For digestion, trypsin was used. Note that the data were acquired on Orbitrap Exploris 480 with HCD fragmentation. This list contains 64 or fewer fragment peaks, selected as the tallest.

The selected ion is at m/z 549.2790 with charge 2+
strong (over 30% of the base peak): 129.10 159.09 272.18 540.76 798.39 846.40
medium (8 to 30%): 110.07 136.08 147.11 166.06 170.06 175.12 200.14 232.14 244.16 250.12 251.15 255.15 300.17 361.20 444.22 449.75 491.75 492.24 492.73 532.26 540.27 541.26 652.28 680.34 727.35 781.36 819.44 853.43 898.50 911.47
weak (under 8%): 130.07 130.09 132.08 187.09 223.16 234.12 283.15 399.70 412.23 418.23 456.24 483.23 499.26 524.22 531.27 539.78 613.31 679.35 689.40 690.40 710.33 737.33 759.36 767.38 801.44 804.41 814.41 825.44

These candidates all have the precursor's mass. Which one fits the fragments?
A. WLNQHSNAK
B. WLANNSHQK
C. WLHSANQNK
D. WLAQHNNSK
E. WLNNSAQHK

Option B, WLANNSHQK.

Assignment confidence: 99%
Assignments: 110.07 -> imm H, 129.10 -> y1-H2O, 130.09 -> y1-NH3, 147.11 -> y1, 159.09 -> imm W, 272.18 -> a2, 300.17 -> b2, 399.70 -> y7 2+, 412.23 -> y3, 456.24 -> y8 2+, 499.26 -> y4, 540.27 -> precursor-H2O 2+, 540.76 -> precursor-NH3 2+, 613.31 -> y5, 710.33 -> y6-NH3, 727.35 -> y6, 781.36 -> y7-NH3, 798.39 -> y7, 911.47 -> y8